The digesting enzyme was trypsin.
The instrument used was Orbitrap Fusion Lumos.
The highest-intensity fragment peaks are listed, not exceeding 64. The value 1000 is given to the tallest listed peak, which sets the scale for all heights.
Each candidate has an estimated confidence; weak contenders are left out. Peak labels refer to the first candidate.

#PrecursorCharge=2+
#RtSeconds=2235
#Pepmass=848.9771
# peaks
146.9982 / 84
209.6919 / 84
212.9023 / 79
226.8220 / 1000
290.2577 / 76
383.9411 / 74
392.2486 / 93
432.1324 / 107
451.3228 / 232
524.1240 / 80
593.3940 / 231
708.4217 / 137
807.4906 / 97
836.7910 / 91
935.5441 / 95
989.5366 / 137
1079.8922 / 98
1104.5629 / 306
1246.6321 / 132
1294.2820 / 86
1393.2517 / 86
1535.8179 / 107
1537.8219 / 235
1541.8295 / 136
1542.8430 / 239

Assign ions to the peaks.
451.3228 → y(1)+ +K(tmtpro)
593.3940 → y(3)+ +AA
708.4217 → y(4)+ +D
807.4906 → y(5)+ +V
935.5441 → y(7)+ +GA
392.2486 → b(1)+ +(tmtpro)-S
989.5366 → b(7)+
1104.5629 → b(8)+ +D
1246.6321 → b(10)+ +AA

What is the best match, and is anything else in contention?
(tmtpro)-SQQNGAVDAAK(tmtpro)
Confidence: firm
Alternatives: none found

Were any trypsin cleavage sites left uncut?
None present.

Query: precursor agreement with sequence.
Taking 848.9773 as the calculated m/z, the error equals -0.3 ppm.